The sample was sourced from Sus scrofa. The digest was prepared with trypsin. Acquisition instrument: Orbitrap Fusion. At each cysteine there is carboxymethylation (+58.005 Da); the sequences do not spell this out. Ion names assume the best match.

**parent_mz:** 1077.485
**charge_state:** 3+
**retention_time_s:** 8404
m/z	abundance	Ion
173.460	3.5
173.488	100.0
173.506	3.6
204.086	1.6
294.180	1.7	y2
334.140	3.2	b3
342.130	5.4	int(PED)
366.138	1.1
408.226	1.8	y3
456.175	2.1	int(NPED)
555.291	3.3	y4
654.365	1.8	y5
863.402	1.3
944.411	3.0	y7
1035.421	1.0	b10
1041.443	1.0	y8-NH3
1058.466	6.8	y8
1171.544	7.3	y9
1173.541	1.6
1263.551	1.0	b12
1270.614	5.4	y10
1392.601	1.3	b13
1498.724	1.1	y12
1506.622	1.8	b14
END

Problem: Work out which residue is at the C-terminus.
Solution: Residue: lysine (K).

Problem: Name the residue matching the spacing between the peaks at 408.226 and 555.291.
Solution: The distance between the peaks is 147.065, which fits the residue mass of phenylalanine (F), 147.068.

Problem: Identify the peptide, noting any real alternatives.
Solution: ADFIN[Deamidated]DAEASDLENPEDIVINCEVFNFK (confidence 85%)

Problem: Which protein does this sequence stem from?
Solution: Histidine-rich glycoprotein (A0A8D1ISJ5), residues 220 to 247 (other genes whose proteins hold it: 10).

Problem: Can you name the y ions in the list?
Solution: y2, y3, y4, y5, y7, y8, y9, y10 and y12.

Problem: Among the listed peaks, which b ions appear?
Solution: b3, b10, b12, b13 and b14.